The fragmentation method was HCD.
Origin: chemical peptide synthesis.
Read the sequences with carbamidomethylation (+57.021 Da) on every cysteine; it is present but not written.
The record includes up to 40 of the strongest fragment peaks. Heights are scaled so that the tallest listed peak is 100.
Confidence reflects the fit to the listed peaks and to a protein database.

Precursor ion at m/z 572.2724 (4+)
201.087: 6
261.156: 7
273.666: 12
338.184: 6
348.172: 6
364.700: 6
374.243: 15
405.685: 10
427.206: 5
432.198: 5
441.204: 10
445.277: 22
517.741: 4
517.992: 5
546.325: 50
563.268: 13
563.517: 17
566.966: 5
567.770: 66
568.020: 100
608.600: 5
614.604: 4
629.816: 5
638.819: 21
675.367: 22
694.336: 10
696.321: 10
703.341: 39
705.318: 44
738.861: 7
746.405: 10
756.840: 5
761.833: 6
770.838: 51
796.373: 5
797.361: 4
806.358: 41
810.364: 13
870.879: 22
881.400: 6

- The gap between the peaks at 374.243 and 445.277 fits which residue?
  They sit 71.034 apart, and that matches alanine (A) (residue mass 71.037).

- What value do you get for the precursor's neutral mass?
  Mass (neutral) 2285.060 Da, computed as (m/z − 1.00728) × 4.

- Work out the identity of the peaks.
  {"internal AE": 201.087, "y2": 261.156, "y5^2": 273.666, "b3": 338.184, "b6^2": 348.172, "y7-H2O^2": 364.700, "y3": 374.243, "b7^2": 405.685, "b8-H2O^2": 432.198, "b8^2": 441.204, "y4": 445.277, "y5": 546.325, "precursor-H2O^4": 567.770, "precursor-NH3^4": 568.020, "b17^3": 614.604, "y12-H2O^2": 629.816, "y12^2": 638.819, "y6": 675.367, "y13-H2O^2": 694.336, "y13^2": 703.341, "b13^2": 705.318, "y14^2": 738.861, "y7": 746.405, "b14-H2O^2": 761.833, "b14^2": 770.838, "y15^2": 796.373, "b15^2": 806.358, "b7": 810.364, "b16^2": 870.879, "b8": 881.400}

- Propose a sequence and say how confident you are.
  TVHELDDAEDRAGMAETALNK
Probability: 99%